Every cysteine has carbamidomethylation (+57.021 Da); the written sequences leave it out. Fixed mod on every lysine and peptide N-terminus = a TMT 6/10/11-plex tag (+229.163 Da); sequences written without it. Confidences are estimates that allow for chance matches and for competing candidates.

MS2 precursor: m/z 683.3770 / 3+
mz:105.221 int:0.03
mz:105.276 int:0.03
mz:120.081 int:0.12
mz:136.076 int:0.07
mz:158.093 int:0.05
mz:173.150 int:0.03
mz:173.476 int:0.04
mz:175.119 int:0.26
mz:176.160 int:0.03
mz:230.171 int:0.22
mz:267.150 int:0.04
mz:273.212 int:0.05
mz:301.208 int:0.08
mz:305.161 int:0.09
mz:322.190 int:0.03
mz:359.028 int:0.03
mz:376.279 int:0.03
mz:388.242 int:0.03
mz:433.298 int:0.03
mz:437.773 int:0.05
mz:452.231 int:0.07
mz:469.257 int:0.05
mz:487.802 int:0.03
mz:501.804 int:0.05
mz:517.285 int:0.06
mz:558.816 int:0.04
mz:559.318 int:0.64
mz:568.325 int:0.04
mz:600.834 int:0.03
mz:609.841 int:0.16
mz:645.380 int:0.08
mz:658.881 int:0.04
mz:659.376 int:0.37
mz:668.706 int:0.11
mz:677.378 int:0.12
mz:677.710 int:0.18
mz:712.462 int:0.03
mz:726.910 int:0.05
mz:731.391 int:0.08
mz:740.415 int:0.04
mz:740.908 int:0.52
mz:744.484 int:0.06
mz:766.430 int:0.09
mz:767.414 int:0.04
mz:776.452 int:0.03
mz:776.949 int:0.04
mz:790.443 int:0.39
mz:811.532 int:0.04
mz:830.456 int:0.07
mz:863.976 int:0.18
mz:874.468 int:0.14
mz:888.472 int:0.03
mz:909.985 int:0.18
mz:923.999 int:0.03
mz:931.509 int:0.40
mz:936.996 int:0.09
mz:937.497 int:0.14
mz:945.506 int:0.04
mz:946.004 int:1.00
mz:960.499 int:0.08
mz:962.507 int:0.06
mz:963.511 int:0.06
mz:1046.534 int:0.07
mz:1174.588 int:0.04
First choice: ASEKQDTVYVFFR (prob. 99%)
Elemental formula: C89[13C]8H148N20[15N]2O26; Theoretical neutral mass: 2047.1144 Da; Cleavages seen: 12 of 12; Precursor neutral mass: 2047.109 Da; Order not fixed by the main ion series: none
Annotated peaks:
| m/z | ion |
|---|---|
| 175.12 | y1+ +R |
| 322.19 | y2+ +F |
| 469.26 | y3+ +F |
| 568.33 | y4+ +V |
| 731.39 | y5+ +Y |
| 830.46 | y6+ +V |
| 931.51 | y7+ +T |
| 1046.53 | y8+ +D |
| 1174.59 | y9+ +Q |
| 766.43 | y10++ +K |
| 874.47 | y12++ +SE |
| 301.21 | b1+ +A |
| 388.24 | b2+ +S |
| 517.29 | b3+ +E |
| 437.77 | b4++ +K |
| 501.80 | b5++ +Q |
| 559.32 | b6++ +D |
| 609.84 | b7++ +T |
| 659.38 | b8++ +V |
| 740.91 | b9++ +Y |
| 790.44 | b10++ +V |
| 863.98 | b11++ +F |
| 158.09 | y1-NH3+ |
| 305.16 | y2-NH3+ |
| 452.23 | y3-NH3+ |
| 600.83 | b7-H2O++ |
| 273.21 | a1+ |
| 677.38 | precursor-H2O+++ |
| 677.71 | precursor-NH3+++ |
| 120.08 | imm F |
| 136.08 | imm Y |
| 230.17 | whole tag |

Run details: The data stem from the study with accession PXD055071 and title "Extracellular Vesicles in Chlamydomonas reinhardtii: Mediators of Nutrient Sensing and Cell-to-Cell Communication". Biological source: Chlamydomonas reinhardtii. The sample: material: extracellular vesicles from culture medium. Proteins were proteolysed with trypsin. Setup: Orbitrap Fusion, HCD.